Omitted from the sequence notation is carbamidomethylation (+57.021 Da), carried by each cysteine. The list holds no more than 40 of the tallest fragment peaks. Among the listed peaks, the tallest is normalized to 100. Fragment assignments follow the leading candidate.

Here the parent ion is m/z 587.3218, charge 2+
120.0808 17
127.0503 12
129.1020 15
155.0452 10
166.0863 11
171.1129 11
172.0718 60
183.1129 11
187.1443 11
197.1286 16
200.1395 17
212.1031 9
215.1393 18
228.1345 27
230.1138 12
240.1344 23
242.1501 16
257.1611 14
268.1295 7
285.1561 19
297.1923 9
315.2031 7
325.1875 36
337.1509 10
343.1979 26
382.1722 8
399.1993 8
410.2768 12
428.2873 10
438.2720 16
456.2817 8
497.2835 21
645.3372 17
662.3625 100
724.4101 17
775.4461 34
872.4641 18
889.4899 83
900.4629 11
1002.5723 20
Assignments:
120.08 → immonium F
155.05 → b2-NH3
166.09 → y1
172.07 → b2
200.14 → internal NI-CO
228.13 → internal NI
257.16 → a3
268.13 → b3-NH3
285.16 → b3
325.19 → internal NLP
382.17 → b4-NH3
399.20 → b4
438.27 → internal INLP
497.28 → internal PRDK
645.34 → y5-NH3
662.36 → y5
775.45 → y6
872.46 → y7-NH3
889.49 → y7
1002.57 → y8
ID: GNINLPRDKF [high, 99%]
Modifications: none
Molecular formula: C52H84N16O15
Mass error: -1.0 ppm
Intensity explained: 67%
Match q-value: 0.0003
Species: Caenorhabditis elegans

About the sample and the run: The sample was obtained from Caenorhabditis elegans. Sample conditions: strain: syp-4::ha(ie29); gfp::cosa-1(meIs8); genotype: HA-tagged SYP-4, GFP-tagged COSA-1; material: meiotic nuclei from germline; time: young adult (48 hours after L1); medium: peptone-enriched nematode growth medium with E. coli OP50; treatment: bait: anti-HA antibody (SYP-4::HA); extract: anti-HA immunoprecipitation, in-gel digestion. Digestion of the proteins employed chymotrypsin.